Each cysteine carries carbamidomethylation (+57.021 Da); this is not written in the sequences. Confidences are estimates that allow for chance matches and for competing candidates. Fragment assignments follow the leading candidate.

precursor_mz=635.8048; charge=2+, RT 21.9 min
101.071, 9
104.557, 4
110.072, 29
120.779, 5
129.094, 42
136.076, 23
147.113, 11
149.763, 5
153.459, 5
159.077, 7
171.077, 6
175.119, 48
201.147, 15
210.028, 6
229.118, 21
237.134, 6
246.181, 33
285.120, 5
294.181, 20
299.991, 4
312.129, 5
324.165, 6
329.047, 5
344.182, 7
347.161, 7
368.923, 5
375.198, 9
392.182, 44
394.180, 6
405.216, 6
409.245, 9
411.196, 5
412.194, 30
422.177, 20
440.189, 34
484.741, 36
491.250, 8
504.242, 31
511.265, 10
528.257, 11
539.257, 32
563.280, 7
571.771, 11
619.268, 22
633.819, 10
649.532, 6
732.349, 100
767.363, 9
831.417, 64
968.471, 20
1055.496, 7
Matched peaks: 175.12 (y1), 375.20 (y3), 504.24 (y4), 619.27 (y5), 732.35 (y6), 831.42 (y7), 968.47 (y8), 484.74 (y8++), 1055.50 (y9), 528.26 (y9++), 571.77 (y10++), 440.19 (b5), 539.26 (b6), 767.36 (b8), 285.12 (b4-H2O), 422.18 (b5-H2O), 101.07 (a2), 412.19 (a5), 159.08 (internal AS), 229.12 (internal LD), 237.13 (internal HV), 312.13 (internal SSH), 324.17 (internal SHV), 411.20 (internal SSHV), 110.07 (imm H)
Candidates: {"GASSHVLDEAER": 0.99}
Chemical formula: C51H83N17O21
Precursor error: +0.1 ppm
Matched intensity: 65%
Bond coverage: 9 of 11

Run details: Sample origin: Musa AAB Group. Lyophilized fruit pulp; phenol extraction with ammonium acetate precipitation; 20 µg protein trypsin digested, C18 spin column cleanup; Ultimate 3000 UPLC with Q Exactive Orbitrap; label-free quantification in Progenesis with Mascot search. Sample details: material: fruit pulp; extract: phenol extraction, ammonium acetate precipitation, tryptic digest. Proteins were proteolysed with trypsin. Analysis was carried out on Q Exactive.